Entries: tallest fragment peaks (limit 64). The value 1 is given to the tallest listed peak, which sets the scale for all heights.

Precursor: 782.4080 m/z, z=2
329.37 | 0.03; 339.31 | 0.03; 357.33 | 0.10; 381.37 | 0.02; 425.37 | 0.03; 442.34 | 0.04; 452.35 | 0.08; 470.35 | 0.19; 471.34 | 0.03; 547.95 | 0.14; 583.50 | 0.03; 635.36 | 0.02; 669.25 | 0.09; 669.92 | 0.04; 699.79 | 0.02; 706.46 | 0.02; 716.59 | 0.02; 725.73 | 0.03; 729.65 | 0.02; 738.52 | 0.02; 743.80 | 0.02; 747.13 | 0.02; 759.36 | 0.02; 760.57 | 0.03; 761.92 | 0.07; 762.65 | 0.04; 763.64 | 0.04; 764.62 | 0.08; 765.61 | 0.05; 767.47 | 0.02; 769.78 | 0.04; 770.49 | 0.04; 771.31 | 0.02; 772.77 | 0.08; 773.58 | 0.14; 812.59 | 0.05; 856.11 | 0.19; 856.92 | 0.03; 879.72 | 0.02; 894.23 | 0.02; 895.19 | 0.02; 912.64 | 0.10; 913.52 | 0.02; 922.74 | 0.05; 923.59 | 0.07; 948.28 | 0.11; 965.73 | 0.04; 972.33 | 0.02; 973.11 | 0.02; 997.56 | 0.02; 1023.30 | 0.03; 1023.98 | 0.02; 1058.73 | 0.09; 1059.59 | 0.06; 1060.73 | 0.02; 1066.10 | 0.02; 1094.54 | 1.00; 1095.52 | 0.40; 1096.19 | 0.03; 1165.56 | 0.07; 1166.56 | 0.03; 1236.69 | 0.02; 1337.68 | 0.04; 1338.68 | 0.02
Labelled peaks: 381.37 = b(4)-18, 442.34 = a(5), 452.35 = b(5)-18, 470.35 = b(5), 471.34 = b(5) iso1, 547.95 = y(10)^2+, 583.50 = y(11)^2+, 669.25 = y(13)^2+, 773.58 = parent-18^2+, 1094.54 = y(10), 1095.52 = y(10) iso1, 1165.56 = y(11), 1166.56 = y(11) iso1, 1236.69 = y(12), 1337.68 = y(13), 1338.68 = y(13) iso1
Suggested sequence: IITAAPPMGTSEFTK 0.99
Modifications: none
Molecular formula: C70H114N16O22S
Monoisotopic mass: 1562.8014 Da
Matched intensity: 54%
Stretches of unproven order: P6-K15

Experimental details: Source species: Magallana gigas. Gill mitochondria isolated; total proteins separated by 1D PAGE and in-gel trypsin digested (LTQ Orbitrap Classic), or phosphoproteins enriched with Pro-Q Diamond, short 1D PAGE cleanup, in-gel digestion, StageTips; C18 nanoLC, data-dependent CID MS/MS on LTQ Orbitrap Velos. Sample conditions: material: gill mitochondria; extract: phosphoprotein-enriched mitochondrial proteins. The digesting enzyme was trypsin. The fragment scans are low resolution (about ±0.5 m/z).